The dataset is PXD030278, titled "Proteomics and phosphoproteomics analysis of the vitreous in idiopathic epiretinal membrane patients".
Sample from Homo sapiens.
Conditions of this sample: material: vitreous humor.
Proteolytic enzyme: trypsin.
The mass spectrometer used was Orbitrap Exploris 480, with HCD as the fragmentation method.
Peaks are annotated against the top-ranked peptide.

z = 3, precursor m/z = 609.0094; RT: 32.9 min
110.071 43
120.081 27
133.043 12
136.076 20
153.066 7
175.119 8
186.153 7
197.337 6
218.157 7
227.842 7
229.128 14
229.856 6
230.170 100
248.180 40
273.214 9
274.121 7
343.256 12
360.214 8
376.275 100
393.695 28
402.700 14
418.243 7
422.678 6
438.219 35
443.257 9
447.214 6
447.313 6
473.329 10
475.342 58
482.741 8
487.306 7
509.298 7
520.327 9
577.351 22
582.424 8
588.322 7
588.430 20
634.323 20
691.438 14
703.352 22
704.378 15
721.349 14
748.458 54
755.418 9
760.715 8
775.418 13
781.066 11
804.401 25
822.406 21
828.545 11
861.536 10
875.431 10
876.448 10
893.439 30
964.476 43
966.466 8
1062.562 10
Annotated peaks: y1 at 376.275 | intact tag at 230.170 | y2 at 475.342 | y5 at 748.458 | b8 at 964.476 | b7 at 893.439 | b6-H2O at 804.401 | b5-H2O at 703.352 | b6 at 822.406 | b4 at 634.323 | y3 at 588.430 | y12++ at 704.378 | y4 at 691.438 | b5 at 721.349 | b7-H2O at 875.431 | y6 at 861.536 | internal LGC at 274.121 | b2 at 418.243
Best match: [TMT6plex]-STSESTAALGCLVK[TMT6plex] (0.99)
Matched intensity: 54%
Cleavages seen: 11 of 13
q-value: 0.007
Neutral mass: 1824.006 Da
Stretches of unproven order: S1-T2, S3-E4